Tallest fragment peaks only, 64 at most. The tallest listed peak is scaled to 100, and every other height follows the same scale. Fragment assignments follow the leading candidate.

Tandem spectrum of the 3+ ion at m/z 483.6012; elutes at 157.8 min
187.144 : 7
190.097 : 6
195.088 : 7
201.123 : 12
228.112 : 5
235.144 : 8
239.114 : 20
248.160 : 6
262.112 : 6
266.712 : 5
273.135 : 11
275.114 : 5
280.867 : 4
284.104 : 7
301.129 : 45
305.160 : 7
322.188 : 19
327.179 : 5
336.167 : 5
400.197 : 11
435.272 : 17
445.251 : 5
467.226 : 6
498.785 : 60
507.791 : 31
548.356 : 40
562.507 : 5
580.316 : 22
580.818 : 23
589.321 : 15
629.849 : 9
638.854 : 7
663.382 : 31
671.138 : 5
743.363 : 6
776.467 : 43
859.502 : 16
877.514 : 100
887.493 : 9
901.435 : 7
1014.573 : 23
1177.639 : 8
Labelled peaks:
  322.188 y2 +FR
  435.272 y3 +L
  548.356 y4 +L
  663.382 y5 +D
  776.467 y6 +L
  877.514 y7 +T
  1014.573 y8 +H
  507.791 y8++
  1177.639 y9 +Y
  589.321 y9++
  638.854 y10++ +V
  901.435 b8
  305.160 y2-NH3
  859.502 y7-H2O
  498.785 y8-H2O++
  580.316 y9-H2O++
  629.849 y10-H2O++
  201.123 internal TV
  239.114 internal HT
  273.135 internal YH-CO
  301.129 internal YH
  400.197 internal VYH
  467.226 internal HTLD
  580.818 y9-H2O++ M+1
Top hit: ATVYHTLDLLFR
Probability correct: 0.99
PTMs: none
Chemical formula: C68H105N17O18
Calculated monoisotopic mass: 1447.7823 Da
Mass error: -0.4 ppm
Explained intensity: 85%
Backbone bonds with an ion: 9 of 11
From protein: Ferric uptake regulation protein (CT1455, Q8KCG6)
Protein's organism: Chlorobaculum tepidum
Measured neutral mass: 1447.782 Da

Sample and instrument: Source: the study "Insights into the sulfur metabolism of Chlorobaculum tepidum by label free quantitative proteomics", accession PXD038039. Sample species: Chlorobaculum tepidum TLS. Digestion enzyme: trypsin. For these spectra the fragmentation method was HCD.